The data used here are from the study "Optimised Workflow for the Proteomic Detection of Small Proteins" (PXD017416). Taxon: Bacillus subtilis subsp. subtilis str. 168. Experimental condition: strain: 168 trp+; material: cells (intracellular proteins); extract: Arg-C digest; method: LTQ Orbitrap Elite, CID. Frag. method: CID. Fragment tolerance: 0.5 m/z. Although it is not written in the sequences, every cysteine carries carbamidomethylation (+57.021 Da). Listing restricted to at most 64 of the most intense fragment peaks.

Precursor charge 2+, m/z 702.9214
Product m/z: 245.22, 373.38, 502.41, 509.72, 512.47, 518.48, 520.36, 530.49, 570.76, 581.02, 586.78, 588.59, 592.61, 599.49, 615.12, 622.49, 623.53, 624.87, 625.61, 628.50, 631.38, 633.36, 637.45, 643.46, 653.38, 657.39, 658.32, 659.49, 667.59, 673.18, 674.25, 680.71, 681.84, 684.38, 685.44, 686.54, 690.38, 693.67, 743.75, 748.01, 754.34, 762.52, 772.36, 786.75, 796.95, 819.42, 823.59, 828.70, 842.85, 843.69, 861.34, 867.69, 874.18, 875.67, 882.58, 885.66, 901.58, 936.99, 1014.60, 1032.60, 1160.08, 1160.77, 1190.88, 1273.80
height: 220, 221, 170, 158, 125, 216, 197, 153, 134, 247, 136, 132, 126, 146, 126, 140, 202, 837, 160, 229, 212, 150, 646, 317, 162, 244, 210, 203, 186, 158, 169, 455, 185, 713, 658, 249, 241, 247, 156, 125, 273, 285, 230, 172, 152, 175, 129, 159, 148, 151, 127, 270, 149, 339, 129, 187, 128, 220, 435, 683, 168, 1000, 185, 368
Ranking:
1. TITDVIELFKLL (prob. 99%)
Error: +0.5 ppm | Matched intensity: 35% | From protein: Methylthioribose kinase (mtnK, O31663) | Organism: Bacillus subtilis
Peak assignments:
| m/z | ion |
|---|---|
| 1160.77 | b10 |
| 1032.60 | b9 |
| 637.45 | b11 2+ |
| 1014.60 | b9-H2O |
| 1273.80 | b11 |
| 875.67 | y7 |
| 643.46 | b6 |
| 762.52 | y6 |
| 772.36 | b7 |
| 373.38 | y3 |
| 245.22 | y2 |
| 520.36 | y4 |
| 885.66 | b8 |
| 1190.88 | y10 |
| 502.41 | y4-H2O or a5 |
| 633.36 | y5 |